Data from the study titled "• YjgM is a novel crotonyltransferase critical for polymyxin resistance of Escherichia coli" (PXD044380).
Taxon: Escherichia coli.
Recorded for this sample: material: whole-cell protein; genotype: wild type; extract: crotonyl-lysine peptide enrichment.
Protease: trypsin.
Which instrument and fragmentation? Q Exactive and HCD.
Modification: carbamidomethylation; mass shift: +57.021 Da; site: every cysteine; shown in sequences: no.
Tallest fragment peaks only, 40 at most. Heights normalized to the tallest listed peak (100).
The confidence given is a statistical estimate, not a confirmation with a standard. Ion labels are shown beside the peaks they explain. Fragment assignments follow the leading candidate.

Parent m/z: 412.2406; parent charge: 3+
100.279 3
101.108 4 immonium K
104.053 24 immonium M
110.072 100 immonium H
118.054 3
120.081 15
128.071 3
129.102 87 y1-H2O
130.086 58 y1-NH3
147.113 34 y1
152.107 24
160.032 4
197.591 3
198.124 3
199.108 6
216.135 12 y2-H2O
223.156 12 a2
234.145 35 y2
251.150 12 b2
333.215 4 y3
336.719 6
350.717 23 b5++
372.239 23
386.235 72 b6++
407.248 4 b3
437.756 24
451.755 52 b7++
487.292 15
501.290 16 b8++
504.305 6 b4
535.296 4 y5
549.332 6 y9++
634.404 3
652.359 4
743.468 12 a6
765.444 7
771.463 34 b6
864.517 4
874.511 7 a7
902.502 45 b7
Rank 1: HLRPK(cr)AMVSK
Assignment confidence: 0.99
Not ruled out: none in contention
Chemical formula: C55H95N17O13S | Explained intensity: 81% | Cleavages seen: 9 of 9 | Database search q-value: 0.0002 | Neutral mass: 1233.700 Da | Stretches of unproven order: none